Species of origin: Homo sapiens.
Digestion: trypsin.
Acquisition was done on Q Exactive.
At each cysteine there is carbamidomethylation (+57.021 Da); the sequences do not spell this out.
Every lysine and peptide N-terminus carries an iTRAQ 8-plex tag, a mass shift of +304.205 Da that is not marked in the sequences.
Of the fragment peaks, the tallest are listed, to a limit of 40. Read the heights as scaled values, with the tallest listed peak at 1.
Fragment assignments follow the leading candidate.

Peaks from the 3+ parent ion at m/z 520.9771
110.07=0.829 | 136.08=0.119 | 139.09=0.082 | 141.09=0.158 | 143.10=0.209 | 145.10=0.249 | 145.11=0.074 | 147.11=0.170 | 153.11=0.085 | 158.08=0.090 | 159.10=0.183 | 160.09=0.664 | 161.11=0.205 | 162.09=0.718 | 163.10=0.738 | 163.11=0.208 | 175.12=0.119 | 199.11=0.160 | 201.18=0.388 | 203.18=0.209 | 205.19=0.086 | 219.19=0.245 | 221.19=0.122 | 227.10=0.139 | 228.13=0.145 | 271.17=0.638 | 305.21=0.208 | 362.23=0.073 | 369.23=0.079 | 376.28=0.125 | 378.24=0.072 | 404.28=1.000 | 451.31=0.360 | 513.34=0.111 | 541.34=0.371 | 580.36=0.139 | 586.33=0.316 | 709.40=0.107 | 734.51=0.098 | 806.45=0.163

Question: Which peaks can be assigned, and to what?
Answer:
b1 404.28
imm(H) 110.07
b2 2+ 271.17
b2 541.34
y1 451.31
whole tag 305.21
y4 806.45
y2 580.36
a1 376.28
a2 513.34
y3 709.40
b4-H2O 2+ 369.23
b4 2+ 378.24

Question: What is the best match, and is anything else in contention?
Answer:
1. VHLTPEEK - 0.99